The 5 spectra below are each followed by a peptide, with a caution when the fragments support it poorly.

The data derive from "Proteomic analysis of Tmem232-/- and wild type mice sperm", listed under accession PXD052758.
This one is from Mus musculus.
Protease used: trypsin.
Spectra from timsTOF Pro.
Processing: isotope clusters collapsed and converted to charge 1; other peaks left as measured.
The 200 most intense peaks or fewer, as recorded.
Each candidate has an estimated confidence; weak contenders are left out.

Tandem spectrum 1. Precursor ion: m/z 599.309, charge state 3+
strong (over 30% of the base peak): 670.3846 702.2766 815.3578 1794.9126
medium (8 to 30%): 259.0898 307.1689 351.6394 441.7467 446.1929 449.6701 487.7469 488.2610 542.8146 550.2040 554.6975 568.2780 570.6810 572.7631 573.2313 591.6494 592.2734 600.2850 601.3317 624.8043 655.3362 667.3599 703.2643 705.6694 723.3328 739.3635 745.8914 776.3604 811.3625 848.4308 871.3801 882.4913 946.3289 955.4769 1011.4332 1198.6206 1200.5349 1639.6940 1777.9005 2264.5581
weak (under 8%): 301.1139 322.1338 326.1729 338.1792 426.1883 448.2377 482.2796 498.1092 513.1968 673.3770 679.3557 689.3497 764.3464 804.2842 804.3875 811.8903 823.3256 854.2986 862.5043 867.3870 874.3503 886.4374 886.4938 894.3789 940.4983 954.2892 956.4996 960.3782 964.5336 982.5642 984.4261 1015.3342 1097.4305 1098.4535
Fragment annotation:
y5	667.36
y7 +SK	882.49
y7^2	441.75
b5	573.23
b6 +E	702.28
b7 +I	815.36
y8-NH3	964.53
y8-H2O^2	482.28
b9-NH3	984.43
b11-H2O^2	624.80
ID: M[Oxidation]S[Dehydrated]VQEEIVSKHNQLR - 15%; alternatively M[Oxidation]SVQE[Dehydrated]EIVSKHNQLR - 15%; alternatively M[Oxidation]SVQEE[Dehydrated]IVSKHNQLR - 5%

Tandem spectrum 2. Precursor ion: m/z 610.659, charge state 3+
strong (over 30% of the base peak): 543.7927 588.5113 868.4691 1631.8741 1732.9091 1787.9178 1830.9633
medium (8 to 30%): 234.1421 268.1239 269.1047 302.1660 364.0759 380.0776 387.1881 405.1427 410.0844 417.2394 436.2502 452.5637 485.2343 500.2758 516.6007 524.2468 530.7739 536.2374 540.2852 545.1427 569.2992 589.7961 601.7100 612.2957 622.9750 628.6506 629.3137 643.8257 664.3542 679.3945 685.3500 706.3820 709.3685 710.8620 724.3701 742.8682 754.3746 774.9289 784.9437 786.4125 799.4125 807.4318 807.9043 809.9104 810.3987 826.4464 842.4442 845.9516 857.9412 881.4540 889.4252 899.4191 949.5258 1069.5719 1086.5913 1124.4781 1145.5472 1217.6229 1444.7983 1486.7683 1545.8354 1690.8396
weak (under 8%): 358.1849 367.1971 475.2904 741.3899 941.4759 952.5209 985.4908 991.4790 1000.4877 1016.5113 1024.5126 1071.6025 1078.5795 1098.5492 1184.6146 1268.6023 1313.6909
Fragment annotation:
y2 +SK	234.14
y4 +QI	475.29
y8	949.53
y9 +H	1086.59
y9^2	543.79
y10 +M	1217.62
y14	1631.87
y15 +T	1732.91
b4	387.19
b5 +I	500.28
b8 +IMH	881.45
b15^2	842.44
y9-NH3	1069.57
y11-NH3	1313.69
y14-H2O^2	807.43
y15-H2O^2	857.94
b3-H2O	268.12
ID: PTSTIIMHSHHLQISK - 99%
Calculated monoisotopic mass: 1828.9618 Da
Bond coverage: 10 of 15

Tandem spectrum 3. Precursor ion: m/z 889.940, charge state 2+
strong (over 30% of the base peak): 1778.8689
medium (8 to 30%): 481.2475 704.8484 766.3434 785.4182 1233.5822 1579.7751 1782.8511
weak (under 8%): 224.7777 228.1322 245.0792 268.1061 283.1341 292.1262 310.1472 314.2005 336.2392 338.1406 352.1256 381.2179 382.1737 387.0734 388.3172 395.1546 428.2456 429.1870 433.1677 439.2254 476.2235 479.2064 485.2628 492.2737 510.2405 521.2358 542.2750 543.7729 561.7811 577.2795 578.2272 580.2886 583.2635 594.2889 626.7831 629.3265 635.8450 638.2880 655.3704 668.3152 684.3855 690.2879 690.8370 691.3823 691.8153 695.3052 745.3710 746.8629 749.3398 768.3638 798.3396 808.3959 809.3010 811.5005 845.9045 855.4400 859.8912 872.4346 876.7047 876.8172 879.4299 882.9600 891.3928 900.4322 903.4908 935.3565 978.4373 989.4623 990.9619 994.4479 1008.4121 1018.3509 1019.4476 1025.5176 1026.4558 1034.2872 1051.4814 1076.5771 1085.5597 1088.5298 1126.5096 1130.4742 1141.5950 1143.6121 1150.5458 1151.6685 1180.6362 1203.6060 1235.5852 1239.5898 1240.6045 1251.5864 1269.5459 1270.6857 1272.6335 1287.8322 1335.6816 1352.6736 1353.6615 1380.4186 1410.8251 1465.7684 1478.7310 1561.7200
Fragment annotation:
y3 +YAK	381.22
y5 +TF	629.33
y7 +GV	785.42
y8 +N[Deamidated]	900.43
y11 +GAL	1141.60
y14 +AHE	1478.73
y15 +T	1579.78
b6	638.29
b7 +G	695.31
b8 +A	766.34
b9 +L	879.43
b10 +N[Deamidated]	994.45
b11 +G	1051.48
b12 +V	1150.55
b13 +T	1251.59
b15 +FY	1561.72
y16-NH3^2	845.90
b3-H2O	283.13
b13-H2O	1233.58
b14-H2O^2	690.84
parent	1778.87
internal TAH	310.15
internal FYA	382.17
ID: AQTAHEGALN[Deamidated]GVTFYAK - 99%
Calculated monoisotopic mass: 1777.8635 Da
Bond coverage: 12 of 16
Source protein: Lanosterol synthase (Lss, Q8BLN5)
Organism: Mus musculus

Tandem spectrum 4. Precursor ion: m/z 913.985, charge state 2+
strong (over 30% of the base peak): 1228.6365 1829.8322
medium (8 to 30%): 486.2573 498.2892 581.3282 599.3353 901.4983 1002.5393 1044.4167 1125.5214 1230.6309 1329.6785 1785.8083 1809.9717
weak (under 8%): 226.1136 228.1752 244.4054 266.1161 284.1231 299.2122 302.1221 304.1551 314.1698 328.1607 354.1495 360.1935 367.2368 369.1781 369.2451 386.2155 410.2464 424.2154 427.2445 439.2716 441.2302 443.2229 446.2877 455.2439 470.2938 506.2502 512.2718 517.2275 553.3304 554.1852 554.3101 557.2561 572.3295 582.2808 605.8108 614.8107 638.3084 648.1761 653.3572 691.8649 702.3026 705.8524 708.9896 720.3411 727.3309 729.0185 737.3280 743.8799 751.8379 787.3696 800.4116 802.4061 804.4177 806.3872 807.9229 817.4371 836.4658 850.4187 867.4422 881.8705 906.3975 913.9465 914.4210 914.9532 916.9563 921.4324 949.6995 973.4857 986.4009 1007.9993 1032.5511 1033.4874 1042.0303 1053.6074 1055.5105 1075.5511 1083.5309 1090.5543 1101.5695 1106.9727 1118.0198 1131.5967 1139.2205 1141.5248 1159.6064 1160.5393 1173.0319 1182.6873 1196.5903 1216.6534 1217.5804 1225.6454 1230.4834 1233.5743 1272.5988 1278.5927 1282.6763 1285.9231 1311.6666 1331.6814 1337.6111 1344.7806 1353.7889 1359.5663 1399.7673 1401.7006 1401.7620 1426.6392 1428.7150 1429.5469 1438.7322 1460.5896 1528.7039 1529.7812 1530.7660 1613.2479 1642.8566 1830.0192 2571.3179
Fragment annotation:
y8	901.50
y9 +T	1002.54
y10 +E	1131.60
y11 +P	1228.64
y11^2	614.81
y12 +T	1329.68
y14 +EA	1529.78
y15 +L	1642.86
b5	498.29
b6 +T	599.34
y11-H2O^2	605.81
y12-H2O	1311.67
y13-H2O^2	691.86
b6-H2O	581.33
a5	470.29
internal LEA	314.17
ID: ALLEATPETPAC[Carbamidomethyl]VVSLR - 80%

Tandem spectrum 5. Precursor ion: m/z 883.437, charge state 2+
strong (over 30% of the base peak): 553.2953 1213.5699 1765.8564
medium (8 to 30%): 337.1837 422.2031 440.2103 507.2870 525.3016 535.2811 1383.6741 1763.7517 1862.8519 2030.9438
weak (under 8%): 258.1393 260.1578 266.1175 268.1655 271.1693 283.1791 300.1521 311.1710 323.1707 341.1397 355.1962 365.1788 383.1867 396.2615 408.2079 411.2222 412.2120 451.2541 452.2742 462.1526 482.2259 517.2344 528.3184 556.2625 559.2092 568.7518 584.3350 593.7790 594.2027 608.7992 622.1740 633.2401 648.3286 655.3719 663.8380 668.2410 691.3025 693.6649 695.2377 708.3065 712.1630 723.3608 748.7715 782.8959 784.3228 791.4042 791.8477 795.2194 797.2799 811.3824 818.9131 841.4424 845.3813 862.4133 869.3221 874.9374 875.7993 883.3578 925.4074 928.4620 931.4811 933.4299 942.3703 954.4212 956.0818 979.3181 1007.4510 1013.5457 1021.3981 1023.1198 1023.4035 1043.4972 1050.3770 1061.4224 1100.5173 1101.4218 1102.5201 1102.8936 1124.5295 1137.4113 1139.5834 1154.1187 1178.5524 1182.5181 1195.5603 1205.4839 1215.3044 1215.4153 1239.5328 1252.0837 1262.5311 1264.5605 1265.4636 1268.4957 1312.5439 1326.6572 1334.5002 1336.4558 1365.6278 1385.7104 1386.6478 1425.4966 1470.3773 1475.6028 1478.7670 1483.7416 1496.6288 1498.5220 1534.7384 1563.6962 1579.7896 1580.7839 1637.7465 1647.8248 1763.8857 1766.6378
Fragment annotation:
y2 +P[Oxidation]K	260.16
y6	584.34
y7 +A	655.37
y9 +GE	841.44
y10 +S	928.46
y11 +D	1043.50
y12 +G	1100.52
y13 +P[Oxidation]	1213.57
y14 +I	1326.66
y14^2	663.84
y15 +G	1383.67
y17 +PV	1579.79
y18^2 +G	818.91
b4	383.19
b5 +G	440.21
b6 +I	553.30
b8 +P[Oxidation]G	723.36
b10 +DS	925.41
b13 +GEA	1182.52
b14 +G	1239.53
y3-NH3	300.15
y9-H2O^2	412.21
y13-H2O	1195.56
b3-H2O	266.12
b4-H2O	365.18
b5-H2O	422.20
b6-H2O	535.28
b7-H2O	648.33
a4	355.20
a6	525.30
parent-NH3^2	874.94
parent	1765.86
internal GPI	268.17
internal GPVG	311.17
y17+i	1580.78
ID: EGPVGIP[Oxidation]GDSGEAGPIGP[Oxidation]K - 65%; alternatively EGPVGIP[Oxidation]GDSGEAGP[Oxidation]IGPK - 10%